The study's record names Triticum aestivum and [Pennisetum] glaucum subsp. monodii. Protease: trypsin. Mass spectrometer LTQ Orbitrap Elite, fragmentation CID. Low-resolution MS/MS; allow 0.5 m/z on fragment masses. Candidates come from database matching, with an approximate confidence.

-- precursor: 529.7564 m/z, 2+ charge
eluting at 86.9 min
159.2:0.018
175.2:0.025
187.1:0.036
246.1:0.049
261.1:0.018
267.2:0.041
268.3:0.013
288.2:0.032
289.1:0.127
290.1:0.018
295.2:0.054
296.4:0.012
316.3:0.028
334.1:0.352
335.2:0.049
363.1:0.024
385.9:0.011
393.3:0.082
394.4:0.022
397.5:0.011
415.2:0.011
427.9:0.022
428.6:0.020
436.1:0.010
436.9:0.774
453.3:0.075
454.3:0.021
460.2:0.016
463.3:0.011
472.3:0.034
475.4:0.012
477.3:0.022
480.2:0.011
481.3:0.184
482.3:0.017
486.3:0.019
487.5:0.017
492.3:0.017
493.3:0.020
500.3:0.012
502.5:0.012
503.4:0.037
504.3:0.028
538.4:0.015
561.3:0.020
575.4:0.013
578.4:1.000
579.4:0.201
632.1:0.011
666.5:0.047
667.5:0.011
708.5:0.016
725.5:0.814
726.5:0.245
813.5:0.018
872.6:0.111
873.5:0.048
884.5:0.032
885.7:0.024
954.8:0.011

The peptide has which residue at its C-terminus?
R = arginine.

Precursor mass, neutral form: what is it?
Take the m/z, subtract 1.00728, multiply what remains by 2, and you get 1057.498 Da.

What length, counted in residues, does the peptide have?
Residue count: 9.

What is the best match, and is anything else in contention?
{"DAFFGQFAR": "firm, 99%"}

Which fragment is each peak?
175.2 y1
187.1 b2
246.1 y2
316.3 b3-H2O
334.1 b3
393.3 y3
394.4 y3 M+1
436.9 y7++
453.3 a4
472.3 y8++
481.3 b4
482.3 b4 M+1
503.4 y4-H2O
561.3 y5-NH3
578.4 y5
579.4 y5 M+1
666.5 b6
667.5 b6 M+1
725.5 y6
726.5 y6 M+1
872.6 y7
873.5 y7 M+1
884.5 b8

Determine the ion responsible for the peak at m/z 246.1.
m/z 246.1 represents y2, namely the last 2 residues (AR), charge 1+.

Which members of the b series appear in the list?
b2, b3, b4, b6 and b8.

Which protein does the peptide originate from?
Peroxidase (CFC21_020220, A0A9R1E726, Triticum aestivum), residues 312 to 320; number of other genes with the same peptide: 1.